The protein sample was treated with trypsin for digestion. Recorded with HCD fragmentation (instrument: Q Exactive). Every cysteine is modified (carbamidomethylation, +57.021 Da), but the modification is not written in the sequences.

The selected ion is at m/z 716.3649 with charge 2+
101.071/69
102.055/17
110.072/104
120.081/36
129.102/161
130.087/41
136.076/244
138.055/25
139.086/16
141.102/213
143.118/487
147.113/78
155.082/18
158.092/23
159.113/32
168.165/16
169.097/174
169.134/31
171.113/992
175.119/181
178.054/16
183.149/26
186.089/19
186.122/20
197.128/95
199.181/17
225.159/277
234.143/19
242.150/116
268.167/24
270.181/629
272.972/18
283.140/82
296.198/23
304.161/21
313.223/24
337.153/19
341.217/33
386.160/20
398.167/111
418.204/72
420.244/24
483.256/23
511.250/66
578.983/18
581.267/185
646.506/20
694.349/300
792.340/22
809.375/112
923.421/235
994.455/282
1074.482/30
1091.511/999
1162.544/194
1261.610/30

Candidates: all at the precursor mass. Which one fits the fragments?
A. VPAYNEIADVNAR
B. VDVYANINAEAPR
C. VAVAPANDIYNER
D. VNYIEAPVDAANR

Option C. Tally of matched b and y ions: 3 for A, 1 for B, 14 for C and 1 for D.

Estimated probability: 0.99
Explained peaks: {"102.055": "imm(E)", "136.076": "imm(Y)", "141.102": "AP-CO internal", "143.118": "a2+", "158.092": "y1-NH3+", "169.097": "AP internal", "171.113": "b2+", "175.119": "y1+", "186.089": "AN internal", "242.150": "AVA internal", "268.167": "VAP internal", "270.181": "b3+", "283.140": "PAN internal", "304.161": "y2+", "313.223": "a4+", "341.217": "b4+", "398.167": "PAND internal", "418.204": "y3+", "511.250": "PANDI internal", "581.267": "y4+", "694.349": "y5+", "809.375": "y6+", "923.421": "y7+", "994.455": "y8+", "1074.482": "y9-NH3+", "1091.511": "y9+", "1162.544": "y10+", "1261.610": "y11+"}